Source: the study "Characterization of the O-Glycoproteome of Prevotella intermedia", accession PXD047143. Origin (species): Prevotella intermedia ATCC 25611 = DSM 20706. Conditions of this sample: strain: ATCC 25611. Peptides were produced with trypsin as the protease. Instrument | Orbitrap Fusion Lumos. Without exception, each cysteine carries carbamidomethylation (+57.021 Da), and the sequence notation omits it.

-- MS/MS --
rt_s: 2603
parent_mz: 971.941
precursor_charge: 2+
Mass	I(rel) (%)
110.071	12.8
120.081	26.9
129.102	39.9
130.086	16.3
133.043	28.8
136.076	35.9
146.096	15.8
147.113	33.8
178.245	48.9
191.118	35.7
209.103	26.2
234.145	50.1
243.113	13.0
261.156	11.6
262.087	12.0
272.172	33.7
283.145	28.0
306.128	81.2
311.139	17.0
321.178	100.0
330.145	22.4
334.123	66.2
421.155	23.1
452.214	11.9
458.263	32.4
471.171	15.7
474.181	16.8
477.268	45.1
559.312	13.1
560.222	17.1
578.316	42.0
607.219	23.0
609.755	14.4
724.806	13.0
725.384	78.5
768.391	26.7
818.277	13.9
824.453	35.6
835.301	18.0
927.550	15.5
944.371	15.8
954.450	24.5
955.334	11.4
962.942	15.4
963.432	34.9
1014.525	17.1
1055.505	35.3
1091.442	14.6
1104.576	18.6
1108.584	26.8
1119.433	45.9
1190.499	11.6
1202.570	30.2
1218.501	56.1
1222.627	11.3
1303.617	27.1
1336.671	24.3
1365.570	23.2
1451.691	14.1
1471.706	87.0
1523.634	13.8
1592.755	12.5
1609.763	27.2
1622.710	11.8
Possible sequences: {"(+26.02)-FCSADNNHFVFTGVSSK": "leaning"}
Observed mass: 1941.867 Da
Peak labels:
- 110.071: imm(H)
- 120.081: imm(F)
- 129.102: y1-H2O
- 130.086: y1-NH3
- 133.043: imm(C(cam))
- 146.096: a1
- 147.113: y1
- 234.145: y2
- 306.128: a2
- 321.178: y3
- 334.123: b2
- 421.155: b3
- 474.181: b4-H2O
- 477.268: y5
- 560.222: b9²⁺
- 578.316: y6
- 607.219: b5
- 609.755: b10²⁺
- 724.806: b12-H2O²⁺
- 725.384: y7
- 818.277: b7-NH3
- 824.453: y8
- 835.301: b7
- 955.334: b8-NH3
- 962.942: parent-H2O²⁺
- 963.432: parent-NH3²⁺
- 1091.442: a9
- 1108.584: y10
- 1119.433: b9
- 1190.499: a10
- 1218.501: b10
- 1222.627: y11
- 1336.671: y12
- 1365.570: b11
- 1451.691: y13
- 1523.634: b13
- 1609.763: y15
- 1622.710: b14